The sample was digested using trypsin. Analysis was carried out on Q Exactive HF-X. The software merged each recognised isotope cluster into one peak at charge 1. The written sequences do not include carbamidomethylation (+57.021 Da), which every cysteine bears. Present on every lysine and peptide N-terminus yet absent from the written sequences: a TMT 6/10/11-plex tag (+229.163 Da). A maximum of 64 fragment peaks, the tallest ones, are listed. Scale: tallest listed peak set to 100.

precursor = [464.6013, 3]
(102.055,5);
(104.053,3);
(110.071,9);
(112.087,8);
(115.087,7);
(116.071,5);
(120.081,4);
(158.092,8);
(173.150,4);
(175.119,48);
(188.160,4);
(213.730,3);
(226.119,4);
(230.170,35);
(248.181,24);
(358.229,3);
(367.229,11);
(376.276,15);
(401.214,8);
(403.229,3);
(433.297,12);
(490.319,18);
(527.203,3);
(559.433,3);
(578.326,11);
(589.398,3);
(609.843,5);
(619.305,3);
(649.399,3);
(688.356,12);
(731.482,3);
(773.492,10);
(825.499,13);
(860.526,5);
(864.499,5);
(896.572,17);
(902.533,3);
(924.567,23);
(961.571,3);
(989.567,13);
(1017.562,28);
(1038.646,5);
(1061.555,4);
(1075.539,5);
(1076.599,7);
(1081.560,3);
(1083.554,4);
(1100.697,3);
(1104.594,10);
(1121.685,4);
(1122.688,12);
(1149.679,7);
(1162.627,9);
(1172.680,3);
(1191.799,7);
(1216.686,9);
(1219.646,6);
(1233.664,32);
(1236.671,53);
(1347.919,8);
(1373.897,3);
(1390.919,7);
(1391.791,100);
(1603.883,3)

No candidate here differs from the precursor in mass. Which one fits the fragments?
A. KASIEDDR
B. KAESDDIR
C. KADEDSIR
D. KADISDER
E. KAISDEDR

KADEDSIR, choice C. For the b and y ions, the match counts are 1 for A, 4 for B, 6 for C, 3 for D and 1 for E.

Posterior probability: 85%
Marked peaks:
* 175.119 = y1
* 619.305 = y5
* 773.492 = b3
* 902.533 = b4
* 1017.562 = b5
* 1104.594 = b6
* 158.092 = y1-17
* 559.433 = a1
* 989.567 = a5
* 1076.599 = a6
* 1391.791 = precursor
* 102.055 = immonium E
* 112.087 = immonium R-17
* 230.170 = whole tag